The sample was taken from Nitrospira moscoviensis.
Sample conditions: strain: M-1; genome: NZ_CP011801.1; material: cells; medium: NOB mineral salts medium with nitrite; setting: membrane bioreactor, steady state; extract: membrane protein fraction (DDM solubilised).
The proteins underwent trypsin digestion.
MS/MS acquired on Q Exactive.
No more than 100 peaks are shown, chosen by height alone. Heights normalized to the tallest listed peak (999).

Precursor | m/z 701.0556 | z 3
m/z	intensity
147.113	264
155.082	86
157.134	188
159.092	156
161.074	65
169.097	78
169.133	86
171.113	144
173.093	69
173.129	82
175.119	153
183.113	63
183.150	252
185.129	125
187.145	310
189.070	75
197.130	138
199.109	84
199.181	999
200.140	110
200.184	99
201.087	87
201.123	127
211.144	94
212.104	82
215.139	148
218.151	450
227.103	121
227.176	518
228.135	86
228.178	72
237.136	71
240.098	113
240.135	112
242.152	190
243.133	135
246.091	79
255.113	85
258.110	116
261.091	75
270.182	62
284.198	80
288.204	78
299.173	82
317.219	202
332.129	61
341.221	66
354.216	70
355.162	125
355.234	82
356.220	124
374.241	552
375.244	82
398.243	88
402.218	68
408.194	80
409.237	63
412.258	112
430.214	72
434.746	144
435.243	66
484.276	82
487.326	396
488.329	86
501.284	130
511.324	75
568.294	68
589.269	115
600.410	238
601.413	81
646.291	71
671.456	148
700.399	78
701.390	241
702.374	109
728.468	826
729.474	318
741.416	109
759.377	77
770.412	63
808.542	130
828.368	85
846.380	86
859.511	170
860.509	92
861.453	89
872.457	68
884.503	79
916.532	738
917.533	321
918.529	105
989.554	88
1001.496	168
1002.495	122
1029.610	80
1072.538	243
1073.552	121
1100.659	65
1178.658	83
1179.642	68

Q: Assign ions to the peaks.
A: y(1)+ +K at 147.113, y(2)+ +A at 218.151, y(3)+ +V at 317.219, y(4)+ +G at 374.241, y(5)+ +L at 487.326, y(6)+ +L at 600.410, y(8)+ +GA at 728.468, y(9)+ +M at 859.511, y(10)+ +G at 916.532, y(11)+ +L at 1029.610, y(12)+ +A at 1100.659, b(2)+ +IL at 227.176, b(3)+ +E at 356.220, b(4)+ +Q at 484.276, b(6)+ +KE at 741.416, b(7)+ +M at 872.457, b(8)+ +E at 1001.496, b(9)+ +A at 1072.538, y(2)-H2O+ at 200.140, y(2)-NH3+ at 201.123, a(2)+ at 199.181, internal AL-CO at 157.134, internal GM-CO at 161.074, internal LG at 171.113, internal EA-CO at 173.093, internal AL at 185.129, internal GM at 189.070, internal EA at 201.087, internal LE-CO at 215.139, internal GVA at 228.135, internal EQ-H2O at 240.098, internal ALG at 242.152, internal LE at 243.133, internal GMG at 246.091, internal EQ at 258.110, internal EM at 261.091, internal LGV at 270.182, internal LLG at 284.198, internal MEA at 332.129, internal LGVA at 341.221, internal GALL at 355.234, a(2)+ M+1 at 200.184, b(2)+ M+1 at 228.178, y(4)+ M+1 at 375.244, y(5)+ M+1 at 488.329, y(6)+ M+1 at 601.413, y(8)+ M+1 at 729.474, y(9)+ M+1 at 860.509, y(10)+ M+1 at 917.533, y(10)+ M+2 at 918.529, b(8)+ M+1 at 1002.495

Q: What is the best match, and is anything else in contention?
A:
1. ILEQKEMEALGMGALLGVAK | 0.99

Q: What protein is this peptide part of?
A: Probable cytosol aminopeptidase (pepA, A0A0K2G6Y2), residues 222 to 241.

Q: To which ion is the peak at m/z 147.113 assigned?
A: Ion y(1)+ is the peak at m/z 147.113: the last residue (K), charge 1+.

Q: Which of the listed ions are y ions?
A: y1, y2, y3, y4, y5, y6, y8, y9, y10, y11 and y12.

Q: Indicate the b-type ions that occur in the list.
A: b2, b3, b4, b6, b7, b8 and b9.